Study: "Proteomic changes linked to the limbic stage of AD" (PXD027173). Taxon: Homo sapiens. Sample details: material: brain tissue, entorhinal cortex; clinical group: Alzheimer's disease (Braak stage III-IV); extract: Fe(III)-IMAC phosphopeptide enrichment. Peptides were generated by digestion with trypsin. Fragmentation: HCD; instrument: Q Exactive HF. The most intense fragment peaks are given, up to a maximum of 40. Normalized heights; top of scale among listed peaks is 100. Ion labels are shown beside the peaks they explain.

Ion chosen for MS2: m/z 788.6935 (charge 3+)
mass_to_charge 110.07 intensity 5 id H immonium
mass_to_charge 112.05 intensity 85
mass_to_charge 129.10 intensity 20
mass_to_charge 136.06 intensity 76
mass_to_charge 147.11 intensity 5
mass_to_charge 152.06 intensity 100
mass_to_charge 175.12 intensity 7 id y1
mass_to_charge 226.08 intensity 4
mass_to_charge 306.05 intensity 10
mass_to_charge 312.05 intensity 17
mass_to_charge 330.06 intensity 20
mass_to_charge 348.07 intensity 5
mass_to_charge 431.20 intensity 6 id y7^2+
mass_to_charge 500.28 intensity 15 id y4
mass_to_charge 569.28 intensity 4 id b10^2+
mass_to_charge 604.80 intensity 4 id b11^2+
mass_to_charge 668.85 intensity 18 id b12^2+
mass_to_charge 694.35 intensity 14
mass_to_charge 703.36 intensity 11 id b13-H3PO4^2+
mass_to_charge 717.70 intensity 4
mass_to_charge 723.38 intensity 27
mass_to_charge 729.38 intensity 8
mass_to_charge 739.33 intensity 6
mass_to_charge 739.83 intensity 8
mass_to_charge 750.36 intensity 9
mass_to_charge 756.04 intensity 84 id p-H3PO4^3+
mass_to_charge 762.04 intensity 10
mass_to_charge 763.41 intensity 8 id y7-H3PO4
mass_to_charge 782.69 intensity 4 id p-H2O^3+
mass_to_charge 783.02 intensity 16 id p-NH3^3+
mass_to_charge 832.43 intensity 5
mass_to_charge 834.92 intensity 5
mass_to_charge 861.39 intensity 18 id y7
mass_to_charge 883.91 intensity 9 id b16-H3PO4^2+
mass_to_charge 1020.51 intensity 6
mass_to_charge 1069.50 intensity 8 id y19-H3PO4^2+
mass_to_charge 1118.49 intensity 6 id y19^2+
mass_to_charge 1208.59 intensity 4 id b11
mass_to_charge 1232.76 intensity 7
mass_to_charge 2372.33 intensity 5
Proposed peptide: KDDALELQSHAKS[+79.9663]PPS[+79.9663]PVER
Posterior probability: 90%
Alternatives: none
Elemental formula: C94H156N28O39P2
Monoisotopic mass: 2363.0560 Da
Error: +1.1 ppm
Cleavages seen: 7 of 19
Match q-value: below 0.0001
Species: Homo sapiens
Residues the ladder does not order: D2-H10, P14-S16, P17-E19